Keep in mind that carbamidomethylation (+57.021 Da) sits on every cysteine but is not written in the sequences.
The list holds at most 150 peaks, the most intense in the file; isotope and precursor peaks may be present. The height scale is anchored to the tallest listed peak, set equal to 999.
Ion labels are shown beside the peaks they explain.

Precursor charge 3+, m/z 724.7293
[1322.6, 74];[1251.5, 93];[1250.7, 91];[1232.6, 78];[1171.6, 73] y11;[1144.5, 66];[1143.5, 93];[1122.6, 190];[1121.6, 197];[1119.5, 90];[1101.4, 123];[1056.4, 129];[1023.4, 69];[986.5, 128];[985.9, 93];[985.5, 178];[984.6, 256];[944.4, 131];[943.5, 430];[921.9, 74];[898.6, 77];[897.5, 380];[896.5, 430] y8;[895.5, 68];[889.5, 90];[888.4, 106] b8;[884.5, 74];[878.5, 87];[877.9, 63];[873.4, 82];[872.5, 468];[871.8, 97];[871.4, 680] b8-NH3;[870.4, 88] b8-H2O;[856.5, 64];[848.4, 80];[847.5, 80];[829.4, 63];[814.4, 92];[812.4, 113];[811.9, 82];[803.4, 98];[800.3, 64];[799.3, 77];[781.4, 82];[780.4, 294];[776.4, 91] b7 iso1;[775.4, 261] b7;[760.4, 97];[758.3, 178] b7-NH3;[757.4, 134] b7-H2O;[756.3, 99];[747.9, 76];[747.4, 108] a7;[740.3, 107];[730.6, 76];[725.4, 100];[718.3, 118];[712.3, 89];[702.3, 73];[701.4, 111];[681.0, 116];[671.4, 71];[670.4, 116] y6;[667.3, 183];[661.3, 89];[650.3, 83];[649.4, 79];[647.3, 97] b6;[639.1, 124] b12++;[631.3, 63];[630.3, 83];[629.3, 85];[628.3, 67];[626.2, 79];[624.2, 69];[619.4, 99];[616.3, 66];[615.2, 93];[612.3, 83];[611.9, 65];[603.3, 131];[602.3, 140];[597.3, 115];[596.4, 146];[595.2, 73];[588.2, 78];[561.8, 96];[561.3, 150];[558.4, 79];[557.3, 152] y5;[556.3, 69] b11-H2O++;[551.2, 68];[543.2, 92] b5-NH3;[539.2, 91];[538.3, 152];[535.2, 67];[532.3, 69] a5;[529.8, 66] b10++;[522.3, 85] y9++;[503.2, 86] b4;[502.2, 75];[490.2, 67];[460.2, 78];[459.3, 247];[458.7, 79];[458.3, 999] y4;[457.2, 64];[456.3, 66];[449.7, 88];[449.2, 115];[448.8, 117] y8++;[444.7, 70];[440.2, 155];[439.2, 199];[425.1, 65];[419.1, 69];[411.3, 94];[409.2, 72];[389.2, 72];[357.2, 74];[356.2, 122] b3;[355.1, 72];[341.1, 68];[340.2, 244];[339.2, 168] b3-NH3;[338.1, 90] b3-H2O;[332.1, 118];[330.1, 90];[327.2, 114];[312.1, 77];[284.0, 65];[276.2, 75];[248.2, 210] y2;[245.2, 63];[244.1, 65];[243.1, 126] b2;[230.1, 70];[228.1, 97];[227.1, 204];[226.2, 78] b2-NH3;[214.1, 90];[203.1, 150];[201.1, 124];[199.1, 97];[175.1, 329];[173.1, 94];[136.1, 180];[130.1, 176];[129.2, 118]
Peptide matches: {"QNLFGSQLLGAM(ox)PELVPITK": "99%"}
PTMs: oxidation on M12; Chemical formula: C98H162N24O29S; Precursor mass error: +0.0 ppm; Matched intensity: 27%; Cleavages seen: 14 of 19; Protein match: Putative sensor protein (Tery_4298, Q10WT1); Precursor neutral mass: 2171.166 Da; Residues whose order the peaks leave open: Q1-N2, G5-S6, P13-E14, P17-I18, T19-K20

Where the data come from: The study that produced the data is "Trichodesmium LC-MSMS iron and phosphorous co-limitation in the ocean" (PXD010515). The sample originates from Trichodesmium erythraeum IMS101. The sample: strain: IMS101. Proteins were cut into peptides with trypsin. Tandem mass spectra were obtained on Orbitrap Fusion. Fragment tolerance: 0.5 m/z.